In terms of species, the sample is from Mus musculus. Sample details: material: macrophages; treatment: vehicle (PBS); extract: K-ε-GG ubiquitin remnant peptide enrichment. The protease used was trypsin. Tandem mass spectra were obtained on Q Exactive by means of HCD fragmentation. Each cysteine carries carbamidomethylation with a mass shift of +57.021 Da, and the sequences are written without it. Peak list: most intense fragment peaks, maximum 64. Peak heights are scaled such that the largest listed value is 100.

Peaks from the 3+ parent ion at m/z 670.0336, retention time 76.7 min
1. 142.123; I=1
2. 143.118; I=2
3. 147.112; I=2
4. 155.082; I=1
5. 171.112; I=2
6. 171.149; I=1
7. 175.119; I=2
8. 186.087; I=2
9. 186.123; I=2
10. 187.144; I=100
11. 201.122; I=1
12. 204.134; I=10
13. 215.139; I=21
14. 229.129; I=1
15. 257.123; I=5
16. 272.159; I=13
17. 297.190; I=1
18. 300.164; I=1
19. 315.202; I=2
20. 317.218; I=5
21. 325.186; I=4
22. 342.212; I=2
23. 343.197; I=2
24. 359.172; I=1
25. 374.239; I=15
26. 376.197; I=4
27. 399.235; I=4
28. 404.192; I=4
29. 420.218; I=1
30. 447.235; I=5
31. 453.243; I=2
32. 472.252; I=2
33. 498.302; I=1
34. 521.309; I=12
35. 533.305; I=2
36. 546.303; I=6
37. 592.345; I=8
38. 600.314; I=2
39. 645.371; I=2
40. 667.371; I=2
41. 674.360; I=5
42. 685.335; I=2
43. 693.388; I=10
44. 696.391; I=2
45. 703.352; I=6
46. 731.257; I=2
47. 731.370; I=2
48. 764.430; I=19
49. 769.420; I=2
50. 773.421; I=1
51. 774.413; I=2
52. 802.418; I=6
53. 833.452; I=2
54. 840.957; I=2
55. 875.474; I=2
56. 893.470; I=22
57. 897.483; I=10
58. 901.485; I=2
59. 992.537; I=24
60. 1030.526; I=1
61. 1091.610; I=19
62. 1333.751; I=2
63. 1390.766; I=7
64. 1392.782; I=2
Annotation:
143.12 internal LG-CO
147.11 y1
171.11 internal LG
186.09 internal GAG
186.12 y2-H2O
187.14 a2
204.13 y2
215.14 b2
257.12 internal GAGA
272.16 b3
300.16 internal GK(gg)
315.20 a4
317.22 y3
325.19 b4-H2O
342.21 internal K(gg)V
343.20 b4
374.24 y4
399.24 internal GK(gg)V
447.24 y9^2
453.24 b6-H2O
498.30 internal GK(gg)VV
521.31 y5
546.30 y11^2
592.35 y6
600.31 b7-H2O
667.37 y12^2
693.39 y7
764.43 y8
769.42 y14^2
833.45 y16^2
893.47 y9
897.48 y18^2
992.54 y10
1091.61 y11
1333.75 y12
1390.77 y13
Proposed peptide: TLGAGAFGK(gg)VVEATAFGLGK
Reliability: high
Mods: a diglycine remnant of ubiquitin on K9 | Intensity explained: 85% | Organism: Mus musculus